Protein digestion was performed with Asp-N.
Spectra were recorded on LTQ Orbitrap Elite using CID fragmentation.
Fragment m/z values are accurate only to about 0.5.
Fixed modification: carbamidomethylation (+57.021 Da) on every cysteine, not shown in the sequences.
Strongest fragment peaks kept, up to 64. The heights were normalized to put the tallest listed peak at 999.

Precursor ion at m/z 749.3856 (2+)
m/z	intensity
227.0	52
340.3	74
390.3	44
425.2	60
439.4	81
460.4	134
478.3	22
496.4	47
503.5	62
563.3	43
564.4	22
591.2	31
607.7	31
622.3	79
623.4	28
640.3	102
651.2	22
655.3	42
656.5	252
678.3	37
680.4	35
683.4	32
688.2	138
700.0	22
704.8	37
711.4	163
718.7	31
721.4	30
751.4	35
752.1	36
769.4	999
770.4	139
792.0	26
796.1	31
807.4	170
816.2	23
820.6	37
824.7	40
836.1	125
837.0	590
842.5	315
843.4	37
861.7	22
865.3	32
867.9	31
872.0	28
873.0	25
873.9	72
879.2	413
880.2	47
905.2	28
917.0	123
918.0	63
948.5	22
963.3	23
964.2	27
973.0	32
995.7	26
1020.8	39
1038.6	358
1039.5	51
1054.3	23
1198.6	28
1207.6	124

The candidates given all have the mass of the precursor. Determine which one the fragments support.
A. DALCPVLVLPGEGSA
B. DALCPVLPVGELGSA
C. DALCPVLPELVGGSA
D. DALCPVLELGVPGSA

C, i.e. DALCPVLPELVGGSA. Matched b and y ions per candidate: 6 for A, 6 for B, 10 for C and 6 for D.

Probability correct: 99%
Ion assignments:
  390.3 y(5)+
  503.5 y(6)+
  842.5 y(9)+
  1038.6 y(11)+
  1198.6 y(12)+
  460.4 b(4)+
  656.5 b(6)+
  769.4 b(7)+
  995.7 b(9)+
  1207.6 b(11)+
  711.4 y(8)-H2O+
  751.4 b(7)-H2O+
  770.4 b(7)+ isotope
  843.4 y(9)+ isotope
  1039.5 y(11)+ isotope